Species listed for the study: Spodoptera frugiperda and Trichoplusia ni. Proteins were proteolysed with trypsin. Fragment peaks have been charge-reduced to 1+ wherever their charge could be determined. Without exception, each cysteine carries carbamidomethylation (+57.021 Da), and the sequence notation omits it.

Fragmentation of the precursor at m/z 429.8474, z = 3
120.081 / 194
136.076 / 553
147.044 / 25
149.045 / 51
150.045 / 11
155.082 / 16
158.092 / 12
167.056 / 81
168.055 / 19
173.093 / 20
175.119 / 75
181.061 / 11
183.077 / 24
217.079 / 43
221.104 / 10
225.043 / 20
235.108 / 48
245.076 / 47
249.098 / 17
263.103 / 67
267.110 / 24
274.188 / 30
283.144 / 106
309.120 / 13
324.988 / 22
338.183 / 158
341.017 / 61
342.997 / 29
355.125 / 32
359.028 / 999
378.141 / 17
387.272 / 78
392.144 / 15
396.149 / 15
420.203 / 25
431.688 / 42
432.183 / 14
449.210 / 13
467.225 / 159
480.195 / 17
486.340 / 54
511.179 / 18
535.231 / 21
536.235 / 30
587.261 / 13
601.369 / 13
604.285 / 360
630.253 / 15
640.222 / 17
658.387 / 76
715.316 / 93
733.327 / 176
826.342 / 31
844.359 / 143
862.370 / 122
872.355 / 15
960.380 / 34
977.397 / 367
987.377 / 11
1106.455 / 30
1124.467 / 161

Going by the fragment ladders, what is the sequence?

The precursor m/z of 429.8474 at charge 3+ translates to a neutral mass of 1286.520 Da.

y series, read from the C-terminus, beginning at water plus a proton (19.018):
y1 175.119: +156.101 = R
y2 338.183: +163.064 = Y
y3 467.225: +129.042 = E
y4 604.285: +137.060 = H
y5 733.327: +129.042 = E
y6 862.370: +129.043 = E
y7 977.397: +115.027 = D
y8 1124.467: +147.070 = F
From the last y ion to the intact peptide (MH+): 163.06 = Y

Result: YFDEEHEYR, 1286.520 Da (calculated).

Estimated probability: 99%
Matched peaks:
120.08 → F immonium
136.08 → Y immonium
158.09 → y1-NH3+
175.12 → y1+
235.11 → int. FD-CO
245.08 → int. DE
249.10 → int. EH-H2O
263.10 → int. FD
267.11 → int. EH
283.14 → a2+
338.18 → y2+
378.14 → int. EEH-H2O
392.14 → int. FDE
396.15 → int. EEH
431.69 → y6++
449.21 → y3-H2O+
467.23 → y3+
480.20 → y7-H2O++
511.18 → int. DEEH
587.26 → y4-NH3+
604.29 → y4+
715.32 → y5-H2O+
733.33 → y5+
844.36 → y6-H2O+
862.37 → y6+
977.40 → y7+
1106.46 → y8-H2O+
1124.47 → y8+